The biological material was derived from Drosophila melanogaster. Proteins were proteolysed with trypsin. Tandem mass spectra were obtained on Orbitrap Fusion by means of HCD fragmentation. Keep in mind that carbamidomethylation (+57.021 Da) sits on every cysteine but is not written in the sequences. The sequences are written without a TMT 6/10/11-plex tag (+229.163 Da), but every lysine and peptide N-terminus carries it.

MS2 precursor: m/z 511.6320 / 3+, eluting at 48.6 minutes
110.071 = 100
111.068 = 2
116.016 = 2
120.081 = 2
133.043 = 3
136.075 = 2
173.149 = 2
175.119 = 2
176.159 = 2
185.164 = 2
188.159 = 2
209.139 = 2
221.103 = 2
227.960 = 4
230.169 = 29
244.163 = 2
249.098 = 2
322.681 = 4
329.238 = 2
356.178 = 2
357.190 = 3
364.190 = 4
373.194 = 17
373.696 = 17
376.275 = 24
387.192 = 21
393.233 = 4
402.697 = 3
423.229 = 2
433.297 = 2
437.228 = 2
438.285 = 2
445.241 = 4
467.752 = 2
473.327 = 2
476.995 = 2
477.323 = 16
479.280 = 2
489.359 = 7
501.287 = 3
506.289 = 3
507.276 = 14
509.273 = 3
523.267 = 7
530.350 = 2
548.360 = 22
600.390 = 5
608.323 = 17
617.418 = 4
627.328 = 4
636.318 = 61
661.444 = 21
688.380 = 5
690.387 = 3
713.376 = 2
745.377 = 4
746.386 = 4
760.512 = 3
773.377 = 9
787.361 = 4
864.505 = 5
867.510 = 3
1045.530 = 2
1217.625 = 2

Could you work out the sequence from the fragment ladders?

The precursor appears at m/z 511.6320 with charge 3+; its neutral mass is 1531.874 Da.

y ions: C-terminus first, starting mass water plus a proton (19.018):
y1 376.275: +357.257 = K(+229.16)
y2 477.323: +101.048 = T
y3 548.360: +71.037 = A
y4 661.444: +113.084 = L/I
y5 760.512: +99.068 = V
From: last y ion; to: whole peptide (MH+); difference: 772.37 = a gap of unknown composition

Start at 1.007 (a proton) and follow the b series from the N-terminus:
b1 393.233: +392.226 = Y with the terminal +229.16
b2 507.276: +114.043 = N
b3 636.318: +129.042 = E
b4 773.377: +137.059 = H

Peptide match YNEHVLATK; calc. mass 1531.876 Da. These steps cannot tell L from I.

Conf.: 99%
Ion assignments: 110.071 -> imm H, 136.075 -> imm Y, 230.169 -> intact tag, 376.275 -> y1, 387.192 -> b4++, 393.233 -> b1, 477.323 -> y2, 479.280 -> a2, 507.276 -> b2, 530.350 -> y3-H2O, 548.360 -> y3, 608.323 -> a3, 636.318 -> b3, 661.444 -> y4, 745.377 -> a4, 760.512 -> y5, 773.377 -> b4